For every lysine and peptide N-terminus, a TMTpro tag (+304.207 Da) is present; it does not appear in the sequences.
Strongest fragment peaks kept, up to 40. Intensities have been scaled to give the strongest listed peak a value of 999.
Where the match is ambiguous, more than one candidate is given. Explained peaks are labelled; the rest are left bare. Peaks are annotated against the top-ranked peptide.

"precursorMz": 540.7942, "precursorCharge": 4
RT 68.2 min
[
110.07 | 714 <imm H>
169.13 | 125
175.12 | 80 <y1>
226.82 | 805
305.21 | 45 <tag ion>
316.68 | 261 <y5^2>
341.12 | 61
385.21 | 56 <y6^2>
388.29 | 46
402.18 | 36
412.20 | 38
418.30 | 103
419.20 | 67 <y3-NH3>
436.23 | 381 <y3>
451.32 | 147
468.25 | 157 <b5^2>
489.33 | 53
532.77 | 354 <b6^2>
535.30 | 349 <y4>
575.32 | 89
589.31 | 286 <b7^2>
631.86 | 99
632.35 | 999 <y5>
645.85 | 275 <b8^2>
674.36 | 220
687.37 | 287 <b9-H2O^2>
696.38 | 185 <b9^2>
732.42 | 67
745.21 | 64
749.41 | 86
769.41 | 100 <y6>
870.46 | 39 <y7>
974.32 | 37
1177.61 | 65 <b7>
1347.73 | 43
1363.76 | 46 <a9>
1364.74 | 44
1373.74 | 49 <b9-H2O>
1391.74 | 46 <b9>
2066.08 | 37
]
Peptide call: MLRDDEILTHPVFNR, 0.98
Precursor mass error: -0.2 ppm | Share of listed intensity explained: 69% | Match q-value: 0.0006 | Specificity: one end was not made by the enzyme

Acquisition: Protein cleavage by trypsin. Instrument = Orbitrap Fusion Lumos.